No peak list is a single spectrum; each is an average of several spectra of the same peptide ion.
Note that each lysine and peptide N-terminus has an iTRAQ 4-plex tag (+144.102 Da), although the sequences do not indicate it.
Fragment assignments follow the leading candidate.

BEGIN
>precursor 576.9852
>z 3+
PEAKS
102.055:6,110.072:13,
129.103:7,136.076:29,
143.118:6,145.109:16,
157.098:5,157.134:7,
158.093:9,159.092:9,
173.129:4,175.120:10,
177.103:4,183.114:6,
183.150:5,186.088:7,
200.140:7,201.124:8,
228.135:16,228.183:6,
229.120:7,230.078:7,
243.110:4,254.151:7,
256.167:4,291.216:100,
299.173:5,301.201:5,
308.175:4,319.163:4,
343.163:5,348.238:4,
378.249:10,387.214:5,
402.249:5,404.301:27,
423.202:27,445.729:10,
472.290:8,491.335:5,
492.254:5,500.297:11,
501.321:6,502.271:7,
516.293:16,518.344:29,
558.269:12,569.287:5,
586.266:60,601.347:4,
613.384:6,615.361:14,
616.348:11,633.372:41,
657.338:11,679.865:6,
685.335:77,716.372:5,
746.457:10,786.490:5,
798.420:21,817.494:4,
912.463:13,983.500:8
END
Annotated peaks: 136.076 Y immonium | 145.109 tag ion | 158.093 NA-CO internal | 186.088 NA internal | 200.140 IN-CO internal | 201.124 LD-CO internal | 228.135 IN internal | 229.120 LD internal | 230.078 DN internal | 291.216 y1 | 299.173 INA internal | 308.175 b1 | 343.163 LDN internal | 404.301 y2 | 423.202 b2 | 501.321 y3-NH3 | 518.344 y3 | 558.269 a3 | 586.266 b3 | 615.361 y4-H2O | 616.348 y4-NH3 | 633.372 y4 | 657.338 a4 | 685.335 b4 | 746.457 y5 | 798.420 b5 | 817.494 y6 | 912.463 b6 | 983.500 b7
Match: YDYVINALDNIK (99%)
Bonds covered: 11 of 11
Residues the ladder does not order: none

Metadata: The material is from Plasmodium falciparum. Fragmentation used: HCD.